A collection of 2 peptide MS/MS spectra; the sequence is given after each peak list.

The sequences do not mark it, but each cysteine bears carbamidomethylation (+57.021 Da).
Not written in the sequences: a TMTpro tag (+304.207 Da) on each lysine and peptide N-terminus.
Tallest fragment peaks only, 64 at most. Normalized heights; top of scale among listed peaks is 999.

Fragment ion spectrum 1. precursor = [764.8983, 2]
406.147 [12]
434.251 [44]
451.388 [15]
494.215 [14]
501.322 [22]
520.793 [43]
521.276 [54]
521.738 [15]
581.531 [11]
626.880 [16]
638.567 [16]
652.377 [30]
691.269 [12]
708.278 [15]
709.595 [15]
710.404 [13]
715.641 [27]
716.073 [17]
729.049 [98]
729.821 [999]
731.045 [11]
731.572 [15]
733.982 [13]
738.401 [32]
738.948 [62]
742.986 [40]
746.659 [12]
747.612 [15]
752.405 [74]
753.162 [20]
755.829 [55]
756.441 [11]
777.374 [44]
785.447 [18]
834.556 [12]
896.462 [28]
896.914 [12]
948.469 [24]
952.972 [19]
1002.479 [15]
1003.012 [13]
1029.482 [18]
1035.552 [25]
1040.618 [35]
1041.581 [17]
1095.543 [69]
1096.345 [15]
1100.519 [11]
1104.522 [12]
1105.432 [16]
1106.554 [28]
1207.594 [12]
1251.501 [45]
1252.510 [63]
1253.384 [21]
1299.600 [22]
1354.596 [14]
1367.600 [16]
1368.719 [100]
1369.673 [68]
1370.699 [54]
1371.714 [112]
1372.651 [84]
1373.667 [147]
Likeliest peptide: EFGNPWATFR, fairly confident, 90%
Interpreted peaks:
mz,ion
752.405,b4
1095.543,y9
434.251,b1
777.374,y6
1106.554,b7
1035.552,b6
948.469,y8
1207.594,b8

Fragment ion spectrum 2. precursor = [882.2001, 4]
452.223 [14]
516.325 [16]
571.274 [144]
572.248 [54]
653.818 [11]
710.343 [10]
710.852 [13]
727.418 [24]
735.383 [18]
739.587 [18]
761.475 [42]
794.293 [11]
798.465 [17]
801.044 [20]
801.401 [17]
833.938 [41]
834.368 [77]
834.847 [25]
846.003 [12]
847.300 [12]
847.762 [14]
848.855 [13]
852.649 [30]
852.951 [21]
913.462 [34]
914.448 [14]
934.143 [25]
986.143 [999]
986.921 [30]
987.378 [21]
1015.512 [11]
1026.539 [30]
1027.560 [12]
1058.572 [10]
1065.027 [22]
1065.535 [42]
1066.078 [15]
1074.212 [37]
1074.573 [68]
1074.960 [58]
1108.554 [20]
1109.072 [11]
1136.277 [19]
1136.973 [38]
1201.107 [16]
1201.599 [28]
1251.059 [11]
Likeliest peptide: DNLPAACFLLSEDAAHVSGQVLDARPPAWT, fairly confident, 90%
Interpreted peaks:
mz,ion
571.274,y5
1065.535,b17 2+ iso1
1074.212,b28 3+
913.462,y8
1026.539,y9
1201.599,b20 2+ iso1
727.418,b4-NH3
1065.027,b17 2+
852.951,y16 2+
1108.554,b18 2+
1136.277,b29 3+
798.465,b5-NH3
1201.107,b20 2+
1109.072,b18 2+ iso1
1015.512,b16 2+
710.343,y6-NH3

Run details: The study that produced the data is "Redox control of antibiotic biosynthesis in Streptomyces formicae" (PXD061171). Organism(s): Streptomyces formicae. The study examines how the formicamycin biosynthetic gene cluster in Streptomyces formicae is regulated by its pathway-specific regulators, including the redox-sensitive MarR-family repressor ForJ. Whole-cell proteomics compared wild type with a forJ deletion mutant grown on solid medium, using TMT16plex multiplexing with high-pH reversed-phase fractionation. Recorded for this sample: material: whole-cell biomass; medium: SFM agar; time: 5 days growth. Protein digestion was performed with trypsin. Mass spectrometer: Orbitrap Eclipse. Fragmentation method: CID.